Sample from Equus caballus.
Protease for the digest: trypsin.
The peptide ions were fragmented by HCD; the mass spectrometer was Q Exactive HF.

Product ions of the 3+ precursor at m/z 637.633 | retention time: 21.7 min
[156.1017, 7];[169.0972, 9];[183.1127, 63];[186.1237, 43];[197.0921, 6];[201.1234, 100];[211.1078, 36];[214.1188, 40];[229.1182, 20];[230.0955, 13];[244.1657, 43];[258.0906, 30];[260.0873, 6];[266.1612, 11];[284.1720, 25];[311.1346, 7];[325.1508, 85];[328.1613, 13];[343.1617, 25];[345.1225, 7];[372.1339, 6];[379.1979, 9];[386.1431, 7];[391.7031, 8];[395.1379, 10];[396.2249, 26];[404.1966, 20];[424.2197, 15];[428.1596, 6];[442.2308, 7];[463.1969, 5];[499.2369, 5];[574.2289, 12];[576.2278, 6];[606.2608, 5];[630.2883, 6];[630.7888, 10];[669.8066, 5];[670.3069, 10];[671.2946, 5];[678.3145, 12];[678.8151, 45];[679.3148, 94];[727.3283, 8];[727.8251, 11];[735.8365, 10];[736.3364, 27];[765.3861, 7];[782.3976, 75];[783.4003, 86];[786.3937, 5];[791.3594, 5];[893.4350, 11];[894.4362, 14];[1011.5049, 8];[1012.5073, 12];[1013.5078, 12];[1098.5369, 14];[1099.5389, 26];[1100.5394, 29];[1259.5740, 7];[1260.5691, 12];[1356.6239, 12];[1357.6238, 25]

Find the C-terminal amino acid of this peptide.
Lysine, written K.

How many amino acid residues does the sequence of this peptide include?
It has 16 residues.

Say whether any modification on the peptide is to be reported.
Yes, it carries carbamidomethylation on C7 and carbamidomethylation on C12.

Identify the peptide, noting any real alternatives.
EVNVNPC[Carbamidomethyl]STQPC[Carbamidomethyl]QLHK
Estimated confidence: 0.99

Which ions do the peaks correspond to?
a2 201.1234
b2-H2O 211.1078
b2 229.1182
y2-H2O 266.1612
y2 284.1720
b3-H2O 325.1508
internal NVN 328.1613
b3 343.1617
internal PC[Carbamidomethyl]S 345.1225
internal NPC[Carbamidomethyl] 372.1339
y6²⁺ 391.7031
b4-H2O 424.2197
b4 442.2308
internal PC[Carbamidomethyl]QL 499.2369
internal PC[Carbamidomethyl]STQ 574.2289
y11-NH3²⁺ 669.8066
y11²⁺ 678.3145
y6 782.3976
y7-NH3 893.4350
y8 1011.5049
y9 1098.5369

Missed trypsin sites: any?
None present.

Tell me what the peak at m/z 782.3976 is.
Ion y6 is the peak at m/z 782.3976: the last 6 residues (PCQLHK), charge 1+.